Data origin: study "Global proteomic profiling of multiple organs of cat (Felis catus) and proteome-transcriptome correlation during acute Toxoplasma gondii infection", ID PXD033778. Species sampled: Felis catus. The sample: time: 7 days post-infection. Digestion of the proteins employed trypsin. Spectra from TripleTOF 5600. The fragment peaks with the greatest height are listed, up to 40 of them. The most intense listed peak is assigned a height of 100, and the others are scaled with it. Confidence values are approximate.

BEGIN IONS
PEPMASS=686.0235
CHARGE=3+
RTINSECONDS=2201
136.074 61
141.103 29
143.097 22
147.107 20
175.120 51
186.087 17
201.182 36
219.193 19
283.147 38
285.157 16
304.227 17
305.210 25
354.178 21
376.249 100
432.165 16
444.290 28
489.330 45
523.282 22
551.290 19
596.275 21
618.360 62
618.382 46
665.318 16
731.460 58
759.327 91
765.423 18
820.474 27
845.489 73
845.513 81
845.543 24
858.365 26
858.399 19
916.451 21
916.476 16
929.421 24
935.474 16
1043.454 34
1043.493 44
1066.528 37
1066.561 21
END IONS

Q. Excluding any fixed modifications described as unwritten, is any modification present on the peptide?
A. Yes. Modification list: an iTRAQ 8-plex tag on the N-terminus and carbamidomethylation on C13.

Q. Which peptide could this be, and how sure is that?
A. (itraq8)-AIELNPANAVYFC(cam)NR 0.99

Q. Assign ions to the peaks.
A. 136.074 [imm Y]; 175.120 [y1]; 186.087 [internal AN]; 285.157 [internal NAV]; 354.178 [internal PANA]; 376.249 [b1]; 432.165 [y3-17]; 489.330 [b2]; 618.382 [b3]; 731.460 [b4]; 759.327 [y5]; 845.513 [b5]; 858.399 [y6]; 929.421 [y7]; 1043.454 [y8]

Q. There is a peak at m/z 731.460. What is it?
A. The signal at m/z 731.460 corresponds to b4, namely the first 4 residues (AIEL), charge 1+.